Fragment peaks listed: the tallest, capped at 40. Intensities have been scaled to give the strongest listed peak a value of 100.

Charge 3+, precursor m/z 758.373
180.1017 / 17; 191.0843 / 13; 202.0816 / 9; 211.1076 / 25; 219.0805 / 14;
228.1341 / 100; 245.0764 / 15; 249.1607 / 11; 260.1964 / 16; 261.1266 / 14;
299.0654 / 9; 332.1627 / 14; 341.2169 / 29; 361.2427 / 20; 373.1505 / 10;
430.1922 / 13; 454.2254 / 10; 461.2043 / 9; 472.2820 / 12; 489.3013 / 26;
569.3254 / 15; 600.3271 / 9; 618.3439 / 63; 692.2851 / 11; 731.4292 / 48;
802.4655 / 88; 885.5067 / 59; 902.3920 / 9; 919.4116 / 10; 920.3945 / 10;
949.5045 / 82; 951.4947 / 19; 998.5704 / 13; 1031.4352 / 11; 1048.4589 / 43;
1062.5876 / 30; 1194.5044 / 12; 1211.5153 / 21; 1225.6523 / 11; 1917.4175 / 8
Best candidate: VQLSNDFDEYIM[+15.9949]AIEQTIK
Confidence: secure, 99%
Next best: -
Molecular formula: C100H157N23O35S; Monoisotopic mass: 2272.0933 Da; Cleavages seen: 12 of 18; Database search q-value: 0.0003; From protein: Complement C3 (C3, P01024); Location: 1552-1570; Protein's organism: Homo sapiens; Neutral mass: 2272.097 Da
Fragment annotation: [(228.1341, "b2"), (802.4655, "y7"), (949.5045, "y8"), (618.3439, "y5"), (885.5067, "y8-CH4SO"), (731.4292, "y6"), (1048.4589, "b9"), (1062.5876, "y9"), (341.2169, "b3"), (489.3013, "y4"), (211.1076, "b2-NH3"), (1211.5153, "b10"), (361.2427, "y3"), (260.1964, "y2"), (245.0764, "internal DE"), (219.0805, "internal M[+15.9949]A"), (261.1266, "internal IM[+15.9949]"), (332.1627, "internal IM[+15.9949]A"), (191.0843, "internal M[+15.9949]A-CO"), (430.1922, "internal LSND"), (1194.5044, "b10-NH3"), (472.2820, "y4-NH3"), (1031.4352, "b9-NH3"), (1225.6523, "y10"), (919.4116, "b8"), (461.2043, "internal M[+15.9949]AIE"), (600.3271, "y5-H2O"), (202.0816, "internal SN"), (902.3920, "b8-NH3")]

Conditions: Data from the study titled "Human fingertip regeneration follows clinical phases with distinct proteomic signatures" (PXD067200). Material from Homo sapiens was analysed. Recorded for this sample: material: wound fluid; clinical group: fingertip amputation wound; treatment: silicone finger cap. Digestion was done with trypsin. Source instrument: Q Exactive HF.